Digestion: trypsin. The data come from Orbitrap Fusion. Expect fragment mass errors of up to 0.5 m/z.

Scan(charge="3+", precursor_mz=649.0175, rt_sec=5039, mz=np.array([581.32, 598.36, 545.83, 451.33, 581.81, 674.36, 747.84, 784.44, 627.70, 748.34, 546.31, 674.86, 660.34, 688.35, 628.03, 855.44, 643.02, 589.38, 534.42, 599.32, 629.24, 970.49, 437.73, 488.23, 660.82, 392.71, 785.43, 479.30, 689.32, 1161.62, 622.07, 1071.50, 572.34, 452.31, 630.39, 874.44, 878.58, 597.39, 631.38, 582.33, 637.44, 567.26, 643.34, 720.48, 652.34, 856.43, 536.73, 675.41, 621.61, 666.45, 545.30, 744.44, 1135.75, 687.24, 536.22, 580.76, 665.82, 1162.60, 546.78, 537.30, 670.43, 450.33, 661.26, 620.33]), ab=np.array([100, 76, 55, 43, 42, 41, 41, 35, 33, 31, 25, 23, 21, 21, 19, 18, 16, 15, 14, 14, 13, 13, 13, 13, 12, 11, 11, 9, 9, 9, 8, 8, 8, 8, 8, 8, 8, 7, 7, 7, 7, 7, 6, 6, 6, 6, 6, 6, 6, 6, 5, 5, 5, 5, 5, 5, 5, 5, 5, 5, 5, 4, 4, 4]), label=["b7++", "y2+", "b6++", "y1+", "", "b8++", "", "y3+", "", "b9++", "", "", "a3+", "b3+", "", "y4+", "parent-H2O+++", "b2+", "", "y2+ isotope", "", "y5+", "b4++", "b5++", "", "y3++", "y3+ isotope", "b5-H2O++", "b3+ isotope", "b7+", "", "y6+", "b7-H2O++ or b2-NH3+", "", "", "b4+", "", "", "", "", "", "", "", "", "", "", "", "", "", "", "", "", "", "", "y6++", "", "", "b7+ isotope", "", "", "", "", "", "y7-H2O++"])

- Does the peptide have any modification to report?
  Yes, list a TMTpro tag on the N-terminus, oxidation on M9 and a TMTpro tag on K10.

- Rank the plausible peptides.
  #1 [TMTpro]-FHVWTDAWM[Oxidation]K[TMTpro] [firm]

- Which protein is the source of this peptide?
  Protein-glutamine gamma-glutamyltransferase 4 (TGM4, A0A5F8AHV0), residues 326 to 335; number of other genes with the same peptide: 1.

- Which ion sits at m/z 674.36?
  The signal at m/z 674.36 corresponds to b8++, namely the first 8 residues (FHVWTDAW), charge 2+.

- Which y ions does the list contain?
  y1, y2, y3, y4, y5 and y6.

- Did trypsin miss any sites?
  Count: 0.